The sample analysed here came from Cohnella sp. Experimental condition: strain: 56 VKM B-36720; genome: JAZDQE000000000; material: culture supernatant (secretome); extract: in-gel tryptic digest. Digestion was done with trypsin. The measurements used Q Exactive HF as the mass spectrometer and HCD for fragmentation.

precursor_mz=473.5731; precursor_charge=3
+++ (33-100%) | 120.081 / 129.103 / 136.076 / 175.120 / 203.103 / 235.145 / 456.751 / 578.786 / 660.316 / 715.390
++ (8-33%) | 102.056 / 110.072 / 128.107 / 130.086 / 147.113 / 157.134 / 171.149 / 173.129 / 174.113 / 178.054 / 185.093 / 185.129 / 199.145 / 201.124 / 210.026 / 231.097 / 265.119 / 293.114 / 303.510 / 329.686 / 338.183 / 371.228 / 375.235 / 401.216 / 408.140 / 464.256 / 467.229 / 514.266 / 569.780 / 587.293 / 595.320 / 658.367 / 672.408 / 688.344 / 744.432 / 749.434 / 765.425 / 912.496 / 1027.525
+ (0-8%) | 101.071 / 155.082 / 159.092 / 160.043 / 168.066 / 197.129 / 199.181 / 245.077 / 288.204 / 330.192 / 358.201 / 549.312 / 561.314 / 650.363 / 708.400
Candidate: VYEDFGLKEYR
Posterior probability: 65%
Other contenders: VYEDFGIKEYR, probability 30%
The sequence fits with Ile and with Leu.
Observed mass: 1417.697 Da
Fragment ions (best match): Imm-Y at 136.08, y10^2+ at 660.32, y1 at 175.12, y9^2+ at 578.79, Imm-F at 120.08, a2 at 235.15, y7^2+ at 456.75, y6 at 765.43, y2 at 338.18, y9-H2O^2+ at 569.78, y4 at 595.32, y8^2+ at 514.27, YE-CO internal at 265.12, LKE internal at 371.23, y8 at 1027.53, Imm-E at 102.06, y3 at 467.23, YED internal at 408.14, y7 at 912.50, YE internal at 293.11, ED internal at 245.08, y5 at 708.40